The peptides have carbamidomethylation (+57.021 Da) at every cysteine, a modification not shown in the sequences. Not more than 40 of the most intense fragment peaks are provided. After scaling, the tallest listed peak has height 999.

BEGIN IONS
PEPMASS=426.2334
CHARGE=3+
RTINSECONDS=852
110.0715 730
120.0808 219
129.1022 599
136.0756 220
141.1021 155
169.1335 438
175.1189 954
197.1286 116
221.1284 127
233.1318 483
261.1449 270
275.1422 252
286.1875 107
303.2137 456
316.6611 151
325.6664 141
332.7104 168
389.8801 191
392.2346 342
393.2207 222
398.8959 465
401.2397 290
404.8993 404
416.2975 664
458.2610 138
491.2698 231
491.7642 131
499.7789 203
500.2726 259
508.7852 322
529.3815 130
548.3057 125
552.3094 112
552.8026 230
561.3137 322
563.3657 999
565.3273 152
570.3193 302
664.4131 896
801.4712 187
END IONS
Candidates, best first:
1) M[Oxidation]LTNHTFIKR, probability 99%
Mods: oxidation on M1; Theoretical neutral mass: 1275.6758 Da; Precursor mass error: +2.0 ppm; Cleavages seen: 9 of 9; Protein match: Dual specificity mitogen-activated protein kinase kinase 2 (MAP2K2, P36507); Protein's organism: Homo sapiens
Peak assignments: y4 563.3657, y1 175.1189, y5 664.4131, imm. H 110.0715, y3 416.2975, a2 233.1318, y2 303.2137, prec-64(3+) 404.8993, y6-18(2+) 392.2346, y8(2+) 508.7852, y6(2+) 401.2397, y8-17(2+) 500.2726, imm. F 120.0808, y8-18(2+) 499.7789, y6 801.4712, y5(2+) 332.7104, y9(2+) 565.3273, y7(2+) 458.2610, b2-64 197.1286, y2-17 286.1875

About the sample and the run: Taxonomy: Homo sapiens. The sample: material: right atrium biopsy; clinical group: mitral valve regurgitation; fraction: 6. Peptides were generated by digestion with trypsin. Peptides were fragmented with HCD and the spectra were recorded on Q Exactive.